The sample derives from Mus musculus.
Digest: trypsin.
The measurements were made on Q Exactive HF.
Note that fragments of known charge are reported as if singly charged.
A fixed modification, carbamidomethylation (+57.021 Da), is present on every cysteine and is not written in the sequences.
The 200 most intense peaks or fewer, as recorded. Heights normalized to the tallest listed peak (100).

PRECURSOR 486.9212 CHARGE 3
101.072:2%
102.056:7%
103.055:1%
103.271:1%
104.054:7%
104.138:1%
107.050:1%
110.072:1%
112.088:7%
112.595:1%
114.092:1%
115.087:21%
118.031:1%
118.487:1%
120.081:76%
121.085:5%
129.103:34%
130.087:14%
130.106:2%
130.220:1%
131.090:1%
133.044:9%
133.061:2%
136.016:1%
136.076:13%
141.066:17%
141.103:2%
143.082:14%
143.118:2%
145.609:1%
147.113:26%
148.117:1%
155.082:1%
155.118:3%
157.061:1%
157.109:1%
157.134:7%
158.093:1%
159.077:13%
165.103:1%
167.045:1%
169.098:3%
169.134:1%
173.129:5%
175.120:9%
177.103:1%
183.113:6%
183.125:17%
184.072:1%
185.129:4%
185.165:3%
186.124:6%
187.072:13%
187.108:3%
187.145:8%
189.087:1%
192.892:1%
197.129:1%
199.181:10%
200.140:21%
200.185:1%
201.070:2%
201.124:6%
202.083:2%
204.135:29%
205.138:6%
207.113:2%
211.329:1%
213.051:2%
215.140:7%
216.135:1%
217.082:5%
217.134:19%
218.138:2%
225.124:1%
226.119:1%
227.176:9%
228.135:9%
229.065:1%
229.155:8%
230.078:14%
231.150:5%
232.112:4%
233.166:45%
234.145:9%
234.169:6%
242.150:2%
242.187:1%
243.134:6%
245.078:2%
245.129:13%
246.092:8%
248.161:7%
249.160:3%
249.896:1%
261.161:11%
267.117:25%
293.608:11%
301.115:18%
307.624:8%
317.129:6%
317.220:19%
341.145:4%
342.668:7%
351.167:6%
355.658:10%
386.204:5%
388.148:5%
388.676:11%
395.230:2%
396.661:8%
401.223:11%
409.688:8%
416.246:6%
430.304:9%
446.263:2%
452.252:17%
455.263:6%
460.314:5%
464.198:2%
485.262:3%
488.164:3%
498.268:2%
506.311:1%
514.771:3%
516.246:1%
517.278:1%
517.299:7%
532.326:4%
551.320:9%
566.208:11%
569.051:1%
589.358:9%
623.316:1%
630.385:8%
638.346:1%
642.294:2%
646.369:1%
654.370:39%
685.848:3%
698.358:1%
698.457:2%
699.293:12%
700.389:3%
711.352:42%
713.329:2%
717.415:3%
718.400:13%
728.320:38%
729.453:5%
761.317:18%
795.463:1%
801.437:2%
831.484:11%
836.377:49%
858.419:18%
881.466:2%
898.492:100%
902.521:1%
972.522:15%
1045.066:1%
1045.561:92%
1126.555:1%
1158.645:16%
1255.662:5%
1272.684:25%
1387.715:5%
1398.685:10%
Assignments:
175.120,y1
654.370,y5
801.437,y6
401.223,y6(2+)
898.492,y7
1045.561,y8
1158.645,y9
1272.684,y10
1387.715,y11
187.072,b2
301.115,b3
157.109,y1-H2O
158.093,y1-NH3
881.466,y7-NH3
514.771,y8-NH3(2+)
1255.662,y10-NH3
685.848,y11-NH3(2+)
159.077,a2
102.056,E immonium
112.088,R-NH3 immonium
120.081,F immonium
121.085,F immonium iso1
Best match: ADNIFPFPERPR
How sure: very high, 99%
Modifications: none; Calculated monoisotopic mass: 1457.7415 Da; Error: +0.2 ppm; Share of listed intensity explained: 31%; Cleavages seen: 8 of 11; From protein: Cytoplasmic polyadenylation element-binding protein 4 (Cpeb4, Q7TN98); Position in protein: 368-379; Taxon: Mus musculus